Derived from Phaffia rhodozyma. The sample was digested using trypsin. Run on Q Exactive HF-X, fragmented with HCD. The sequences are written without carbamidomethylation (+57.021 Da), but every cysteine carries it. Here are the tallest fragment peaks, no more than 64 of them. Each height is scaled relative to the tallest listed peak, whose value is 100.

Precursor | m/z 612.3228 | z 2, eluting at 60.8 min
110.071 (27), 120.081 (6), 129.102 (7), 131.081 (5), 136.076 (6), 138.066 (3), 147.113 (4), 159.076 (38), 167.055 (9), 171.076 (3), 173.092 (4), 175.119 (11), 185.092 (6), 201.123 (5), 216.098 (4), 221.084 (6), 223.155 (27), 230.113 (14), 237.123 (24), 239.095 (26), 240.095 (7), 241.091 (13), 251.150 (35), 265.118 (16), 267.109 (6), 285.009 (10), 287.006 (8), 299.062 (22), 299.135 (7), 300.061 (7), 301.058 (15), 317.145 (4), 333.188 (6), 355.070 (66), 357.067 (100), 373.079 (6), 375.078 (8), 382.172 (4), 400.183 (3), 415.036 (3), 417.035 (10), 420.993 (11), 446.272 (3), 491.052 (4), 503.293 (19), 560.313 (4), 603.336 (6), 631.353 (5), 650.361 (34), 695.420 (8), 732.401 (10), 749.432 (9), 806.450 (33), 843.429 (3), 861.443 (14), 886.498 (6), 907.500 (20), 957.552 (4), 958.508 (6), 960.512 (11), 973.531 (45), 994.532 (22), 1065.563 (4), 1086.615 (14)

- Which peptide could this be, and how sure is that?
    TGASTGVFGLSAR (confident)

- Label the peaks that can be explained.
  b2+ 159.076; y6+ 650.361; y8+ 806.450; y10+ 994.532; y9+ 907.500; y5+ 503.293; b3+ 230.113; y1+ 175.119; y7-NH3+ 732.401; y7+ 749.432; b4-H2O+ 299.135; y3+ 333.188; imm. F 120.081; a2+ 131.081; internal GAS 216.098; b4+ 317.145; y11+ 1065.563; y4+ 446.272; b5-H2O+ 400.183

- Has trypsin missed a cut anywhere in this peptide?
  No, none.

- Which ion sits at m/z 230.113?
  The peak at m/z 230.113 is assigned to b3+, which represents the first 3 residues (TGA), charge 1+.

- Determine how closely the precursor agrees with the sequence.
  Since the calculated m/z is 612.3226, the error works out to +0.4 ppm.

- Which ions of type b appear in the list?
  b2, b3 and b4.